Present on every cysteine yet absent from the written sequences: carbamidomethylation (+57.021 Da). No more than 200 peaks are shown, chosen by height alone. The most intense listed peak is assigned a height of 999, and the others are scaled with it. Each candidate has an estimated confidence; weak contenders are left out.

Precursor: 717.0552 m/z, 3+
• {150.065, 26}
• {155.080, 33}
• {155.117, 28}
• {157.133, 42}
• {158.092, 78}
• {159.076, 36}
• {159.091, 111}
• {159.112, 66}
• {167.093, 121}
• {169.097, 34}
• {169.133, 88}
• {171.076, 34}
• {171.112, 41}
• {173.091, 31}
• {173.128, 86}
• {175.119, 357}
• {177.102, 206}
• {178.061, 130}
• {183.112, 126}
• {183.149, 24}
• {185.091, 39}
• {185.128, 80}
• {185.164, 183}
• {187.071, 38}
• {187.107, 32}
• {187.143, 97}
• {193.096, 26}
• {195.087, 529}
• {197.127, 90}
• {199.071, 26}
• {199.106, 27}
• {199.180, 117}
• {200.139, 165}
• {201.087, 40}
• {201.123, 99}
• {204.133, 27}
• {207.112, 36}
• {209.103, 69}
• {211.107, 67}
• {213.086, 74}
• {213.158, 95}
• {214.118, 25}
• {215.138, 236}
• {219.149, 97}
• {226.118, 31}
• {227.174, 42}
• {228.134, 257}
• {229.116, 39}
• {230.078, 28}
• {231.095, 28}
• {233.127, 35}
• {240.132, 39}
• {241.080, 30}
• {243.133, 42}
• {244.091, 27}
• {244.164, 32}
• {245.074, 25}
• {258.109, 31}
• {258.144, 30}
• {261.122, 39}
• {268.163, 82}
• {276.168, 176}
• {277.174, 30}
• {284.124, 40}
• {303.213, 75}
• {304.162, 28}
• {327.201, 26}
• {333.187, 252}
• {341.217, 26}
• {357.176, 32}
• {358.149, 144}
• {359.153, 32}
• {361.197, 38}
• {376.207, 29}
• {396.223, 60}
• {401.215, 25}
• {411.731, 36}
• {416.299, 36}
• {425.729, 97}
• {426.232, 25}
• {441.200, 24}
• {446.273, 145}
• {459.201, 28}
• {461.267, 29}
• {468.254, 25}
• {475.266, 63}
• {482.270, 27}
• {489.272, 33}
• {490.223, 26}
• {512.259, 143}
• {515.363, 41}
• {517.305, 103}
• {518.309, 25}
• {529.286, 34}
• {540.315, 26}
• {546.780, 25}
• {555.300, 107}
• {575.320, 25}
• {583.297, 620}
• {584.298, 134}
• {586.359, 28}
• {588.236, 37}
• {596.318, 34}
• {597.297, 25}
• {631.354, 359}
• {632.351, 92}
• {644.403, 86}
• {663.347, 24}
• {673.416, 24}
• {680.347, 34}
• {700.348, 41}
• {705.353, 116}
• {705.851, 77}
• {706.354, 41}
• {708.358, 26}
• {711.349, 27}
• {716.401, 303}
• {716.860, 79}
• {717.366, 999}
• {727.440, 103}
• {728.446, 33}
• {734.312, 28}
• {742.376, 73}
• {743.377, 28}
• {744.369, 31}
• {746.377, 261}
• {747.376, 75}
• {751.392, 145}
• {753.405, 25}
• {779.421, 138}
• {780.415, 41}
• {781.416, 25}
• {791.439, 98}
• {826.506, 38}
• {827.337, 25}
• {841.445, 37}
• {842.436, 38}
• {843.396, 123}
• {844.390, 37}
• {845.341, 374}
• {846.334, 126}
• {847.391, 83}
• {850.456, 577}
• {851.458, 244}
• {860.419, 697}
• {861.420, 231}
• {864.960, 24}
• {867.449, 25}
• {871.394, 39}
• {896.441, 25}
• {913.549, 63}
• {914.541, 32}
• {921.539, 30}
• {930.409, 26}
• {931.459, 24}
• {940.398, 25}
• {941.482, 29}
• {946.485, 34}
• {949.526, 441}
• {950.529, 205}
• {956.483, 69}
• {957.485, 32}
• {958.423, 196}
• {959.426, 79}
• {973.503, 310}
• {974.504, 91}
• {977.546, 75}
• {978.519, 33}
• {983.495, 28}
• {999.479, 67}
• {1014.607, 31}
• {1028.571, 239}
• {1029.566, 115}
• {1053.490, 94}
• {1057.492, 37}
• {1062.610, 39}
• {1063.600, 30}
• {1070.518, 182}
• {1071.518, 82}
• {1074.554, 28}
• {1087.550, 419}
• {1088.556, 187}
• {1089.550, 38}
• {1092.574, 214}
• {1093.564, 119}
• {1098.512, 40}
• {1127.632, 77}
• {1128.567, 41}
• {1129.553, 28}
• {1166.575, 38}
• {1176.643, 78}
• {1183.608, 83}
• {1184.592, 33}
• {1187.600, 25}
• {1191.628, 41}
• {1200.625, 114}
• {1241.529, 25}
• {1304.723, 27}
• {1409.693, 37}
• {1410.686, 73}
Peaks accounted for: 175.119: y1 +R, 276.168: y2 +T, 333.187: y3 +G, 446.273: y4 +L, 517.305: y5 +A, 631.354: y6 +N, 746.377: y7 +D, 860.419: y8 +N, 973.503: y9 +L, 1087.550: y10 +N, 1200.625: y11 +L, 512.259: b4, 583.297: b5 +A, 680.347: b6 +P, 779.421: b7 +V, 850.456: b8 +A, 425.729: b8 2+, 949.526: b9 +V, 475.266: b9 2+, 1062.610: b10 +L, 1176.643: b11 +N, 158.092: y1-NH3, 843.396: y8-NH3, 956.483: y9-NH3, 1070.518: y10-NH3, 1183.608: y11-NH3, 751.392: b14-NH3 2+, 219.149: a2, 555.300: a5, 157.133: internal AL-CO, 159.076: internal GT, 169.097: internal AP, 169.133: internal PV-CO, 171.112: internal VA, 185.128: internal AL, 185.164: internal VL-CO, 197.127: internal PV, 200.139: internal LN-CO, 209.103: internal HA, 213.158: internal VL, 228.134: internal LN, 230.078: internal ND, 268.163: internal APV, 327.201: internal VLN, 341.217: internal LNL, 277.174: y2 M+1, 426.232: b8 2+ M+1, 518.309: y5 M+1, 584.298: b5 M+1, 747.376: y7 M+1, 851.458: b8 M+1, 861.420: y8 M+1, 950.529: b9 M+1, 957.485: y9-NH3 M+1, 974.504: y9 M+1, 1071.518: y10-NH3 M+1, 1088.556: y10 M+1, 1089.550: y10 M+2
Top candidate: VFQHAPVAVLNLNDNALGTR 95%
Mods: none
Chemical formula: C95H153N29O28
Monoisotopic mass: 2148.1440 Da
Explained intensity: 49%
Bond coverage: 16 of 19
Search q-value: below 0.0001
Protein match: Uncharacterized protein (PHATRDRAFT_54869, B7G685)
Residues: 101-120
Protein's organism: Phaeodactylum tricornutum
Measured neutral mass: 2148.144 Da
Order taken from the database: V1-H4

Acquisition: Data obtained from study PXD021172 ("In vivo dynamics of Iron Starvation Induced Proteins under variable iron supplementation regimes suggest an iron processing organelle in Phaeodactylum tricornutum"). Material from Phaeodactylum tricornutum was analysed. Experimental condition: material: cells. Proteolysis: trypsin. Measured on Q Exactive Plus.